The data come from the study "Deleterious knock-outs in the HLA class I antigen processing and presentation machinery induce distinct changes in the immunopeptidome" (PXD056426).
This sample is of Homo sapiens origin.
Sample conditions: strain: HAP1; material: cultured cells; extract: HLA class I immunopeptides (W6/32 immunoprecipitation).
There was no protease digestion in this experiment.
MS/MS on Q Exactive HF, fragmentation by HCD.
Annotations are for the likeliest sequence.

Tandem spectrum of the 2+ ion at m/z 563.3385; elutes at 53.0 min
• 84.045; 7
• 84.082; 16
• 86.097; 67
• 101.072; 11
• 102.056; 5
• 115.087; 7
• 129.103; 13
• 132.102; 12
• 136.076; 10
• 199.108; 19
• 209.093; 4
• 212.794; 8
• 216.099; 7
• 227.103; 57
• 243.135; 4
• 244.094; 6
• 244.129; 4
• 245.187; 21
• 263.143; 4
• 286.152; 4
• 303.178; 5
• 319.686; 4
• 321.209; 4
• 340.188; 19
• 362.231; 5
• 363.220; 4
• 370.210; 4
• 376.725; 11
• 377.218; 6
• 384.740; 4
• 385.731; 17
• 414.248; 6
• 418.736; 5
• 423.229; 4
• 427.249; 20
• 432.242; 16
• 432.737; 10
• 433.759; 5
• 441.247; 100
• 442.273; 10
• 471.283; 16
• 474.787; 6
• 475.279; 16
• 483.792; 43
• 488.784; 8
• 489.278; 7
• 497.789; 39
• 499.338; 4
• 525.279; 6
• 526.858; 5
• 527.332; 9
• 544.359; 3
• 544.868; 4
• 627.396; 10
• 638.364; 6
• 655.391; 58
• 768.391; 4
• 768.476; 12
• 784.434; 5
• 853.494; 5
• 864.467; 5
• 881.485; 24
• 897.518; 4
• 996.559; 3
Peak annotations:
  132.102 y1+
  245.187 y2+
  471.283 y4+
  286.152 b2+
  414.248 b3+
  527.332 b4+
  655.391 b5+
  376.725 b6++
  881.485 b7+
  441.247 b7++
  497.789 b8++
  638.364 b5-NH3+
  319.686 b5-NH3++
  864.467 b7-NH3+
  432.242 b7-H2O++
  432.737 b7-NH3++
  488.784 b8-H2O++
  489.278 b8-NH3++
  499.338 a4+
  627.396 a5+
  853.494 a7+
  199.108 PE-CO internal
  209.093 PE-H2O internal
  227.103 PE internal
  243.135 EI internal
  340.188 PEI internal
  84.045 immonium E-H2O
  84.082 immonium K-NH3
  86.097 immonium L/I
  101.072 immonium Q
  102.056 immonium E
Putative peptide: REKIQPEIL
P(correct): 0.99
Mods: none | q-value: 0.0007 | From protein: Engulfment and cell motility protein 2 (ELMO2, Q96JJ3) | Protein positions: 530-538 | Protein's organism: Homo sapiens | Observed mass: 1124.662 Da | Stretches of unproven order: R1-E2